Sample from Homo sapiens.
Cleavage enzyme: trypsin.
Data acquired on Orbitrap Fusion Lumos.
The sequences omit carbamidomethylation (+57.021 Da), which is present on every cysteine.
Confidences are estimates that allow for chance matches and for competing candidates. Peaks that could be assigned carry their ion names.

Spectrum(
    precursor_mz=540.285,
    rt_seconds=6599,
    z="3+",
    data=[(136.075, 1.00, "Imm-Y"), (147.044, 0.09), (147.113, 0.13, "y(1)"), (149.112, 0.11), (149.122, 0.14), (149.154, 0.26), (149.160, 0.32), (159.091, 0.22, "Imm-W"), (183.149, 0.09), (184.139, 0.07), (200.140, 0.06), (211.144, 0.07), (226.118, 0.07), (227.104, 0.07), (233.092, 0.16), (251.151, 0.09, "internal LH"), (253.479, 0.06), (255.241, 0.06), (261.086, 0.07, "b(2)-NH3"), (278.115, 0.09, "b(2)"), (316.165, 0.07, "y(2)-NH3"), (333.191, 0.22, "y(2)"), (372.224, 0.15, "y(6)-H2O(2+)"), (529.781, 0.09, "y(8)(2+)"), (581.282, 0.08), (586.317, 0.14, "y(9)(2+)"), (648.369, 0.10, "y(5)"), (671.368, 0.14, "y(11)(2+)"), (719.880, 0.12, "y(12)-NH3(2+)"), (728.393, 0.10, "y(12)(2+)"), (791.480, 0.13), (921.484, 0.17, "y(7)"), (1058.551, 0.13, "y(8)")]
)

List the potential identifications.
  YNGILHCLTTIWK	0.99

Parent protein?
Solute carrier family 25 member 32 (SLC25A32, Q9H2D1), residues 62 to 74.